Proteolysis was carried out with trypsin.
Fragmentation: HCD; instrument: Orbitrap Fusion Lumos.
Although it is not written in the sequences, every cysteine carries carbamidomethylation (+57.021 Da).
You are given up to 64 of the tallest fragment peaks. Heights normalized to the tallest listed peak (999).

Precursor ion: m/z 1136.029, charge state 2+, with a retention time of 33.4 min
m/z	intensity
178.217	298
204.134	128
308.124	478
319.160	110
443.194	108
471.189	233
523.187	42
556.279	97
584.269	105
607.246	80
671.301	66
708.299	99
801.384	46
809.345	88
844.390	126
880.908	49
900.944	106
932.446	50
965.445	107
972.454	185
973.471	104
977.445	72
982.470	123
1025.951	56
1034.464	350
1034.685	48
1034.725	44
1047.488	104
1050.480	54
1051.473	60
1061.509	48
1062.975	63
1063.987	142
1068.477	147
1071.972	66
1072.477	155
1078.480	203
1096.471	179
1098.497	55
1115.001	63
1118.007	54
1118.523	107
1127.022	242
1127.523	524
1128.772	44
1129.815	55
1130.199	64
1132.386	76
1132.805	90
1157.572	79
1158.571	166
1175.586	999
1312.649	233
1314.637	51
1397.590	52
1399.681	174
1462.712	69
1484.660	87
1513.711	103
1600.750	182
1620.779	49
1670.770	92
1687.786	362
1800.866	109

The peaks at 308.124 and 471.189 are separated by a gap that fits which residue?
Here the gap is 163.065, a match for tyrosine (Y) with its residue mass of 163.063.

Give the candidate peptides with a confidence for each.
SGYYLSSNSHPLRTTCQDGK
Conf.: secure
Not ruled out: none in contention

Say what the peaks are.
204.134  y2
319.160  y3
607.246  y5
708.299  y6
809.345  y7
965.445  y8
1175.586  y10
1312.649  y11
1399.681  y12
1513.711  y13
1600.750  y14
1687.786  y15
844.390  y15++
1800.866  y16
900.944  y16++
982.470  y17++
1063.987  y18++
308.124  b3
471.189  b4
584.269  b5
671.301  b6
1096.471  b10
1462.712  b13
1034.464  b18++
1062.975  b19++
1061.509  y9-NH3
1157.572  y10-H2O
1158.571  y10-NH3
1670.770  y15-NH3
973.471  y17-H2O++
1025.951  b18-NH3++
443.194  a4
556.279  a5
1068.477  a10
1127.022  prec-H2O++
1127.523  prec-NH3++

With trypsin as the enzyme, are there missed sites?
1, after R13.